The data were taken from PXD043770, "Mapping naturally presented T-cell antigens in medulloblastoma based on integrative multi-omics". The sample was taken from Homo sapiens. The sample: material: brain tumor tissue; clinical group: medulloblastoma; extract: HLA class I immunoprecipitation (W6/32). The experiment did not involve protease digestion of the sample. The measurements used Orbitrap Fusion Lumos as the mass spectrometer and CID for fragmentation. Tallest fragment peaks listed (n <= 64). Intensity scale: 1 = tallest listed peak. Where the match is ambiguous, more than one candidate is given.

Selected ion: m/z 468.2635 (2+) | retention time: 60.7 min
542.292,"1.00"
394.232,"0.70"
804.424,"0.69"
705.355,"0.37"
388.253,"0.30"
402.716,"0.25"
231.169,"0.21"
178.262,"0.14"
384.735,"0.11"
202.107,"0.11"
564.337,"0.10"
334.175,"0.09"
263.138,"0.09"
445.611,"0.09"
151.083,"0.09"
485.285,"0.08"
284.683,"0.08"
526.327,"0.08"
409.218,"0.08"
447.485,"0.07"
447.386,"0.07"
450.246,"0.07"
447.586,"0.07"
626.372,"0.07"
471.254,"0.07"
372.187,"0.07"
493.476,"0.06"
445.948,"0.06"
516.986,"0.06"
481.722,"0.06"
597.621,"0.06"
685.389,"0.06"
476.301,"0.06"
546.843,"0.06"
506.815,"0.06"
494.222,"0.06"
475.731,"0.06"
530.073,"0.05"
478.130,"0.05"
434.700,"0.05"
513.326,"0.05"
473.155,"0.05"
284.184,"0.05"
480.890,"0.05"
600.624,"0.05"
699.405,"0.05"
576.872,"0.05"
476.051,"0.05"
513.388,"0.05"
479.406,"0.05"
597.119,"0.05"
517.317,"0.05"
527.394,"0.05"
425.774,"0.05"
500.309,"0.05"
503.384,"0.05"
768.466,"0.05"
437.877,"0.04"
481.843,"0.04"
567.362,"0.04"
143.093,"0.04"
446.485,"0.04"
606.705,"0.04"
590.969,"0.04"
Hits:
* TAAQVAYVL, 0.70
* GKADVSFVL, 0.25
Fragment assignments for the leading candidate: 231.169 y2 +VL; 394.232 y3 +Y; 564.337 y5 +VA; 372.187 b4; 471.254 b5 +V; 542.292 b6 +A; 705.355 b7 +Y; 804.424 b8 +V; 263.138 int. YV; 334.175 int. VAY